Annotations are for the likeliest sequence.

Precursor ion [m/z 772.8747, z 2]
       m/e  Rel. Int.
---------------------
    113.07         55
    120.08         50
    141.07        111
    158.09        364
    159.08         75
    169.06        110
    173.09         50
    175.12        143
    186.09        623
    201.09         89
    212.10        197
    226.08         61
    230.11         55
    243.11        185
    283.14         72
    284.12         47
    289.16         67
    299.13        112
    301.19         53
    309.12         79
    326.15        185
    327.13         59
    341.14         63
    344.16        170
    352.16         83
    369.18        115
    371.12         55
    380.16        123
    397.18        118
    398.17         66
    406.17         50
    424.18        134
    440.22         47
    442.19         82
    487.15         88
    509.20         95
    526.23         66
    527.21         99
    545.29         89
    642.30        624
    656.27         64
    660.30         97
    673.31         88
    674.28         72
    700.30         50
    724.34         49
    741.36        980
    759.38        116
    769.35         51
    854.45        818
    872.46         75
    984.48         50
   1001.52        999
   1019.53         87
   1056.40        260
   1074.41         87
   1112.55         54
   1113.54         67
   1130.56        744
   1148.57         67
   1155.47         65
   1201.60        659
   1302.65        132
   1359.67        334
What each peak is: none made
Top candidate: no peptide assigned

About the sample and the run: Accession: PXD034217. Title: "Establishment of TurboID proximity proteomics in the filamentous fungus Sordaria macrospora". The sample was sourced from Sordaria macrospora. The sample: material: mycelium; medium: Sordaria Westergaard's medium with 50 nM biotin and 40 mg/L arginine; time: 4 days growth; treatment: biotin boost 10 µM, 30 min; extract: biotin affinity purification (Strep-Tactin). Digestion protease: trypsin. Instrument of acquisition: Q Exactive HF. Fragments with a clear isotope pattern were recalculated as singly charged ions.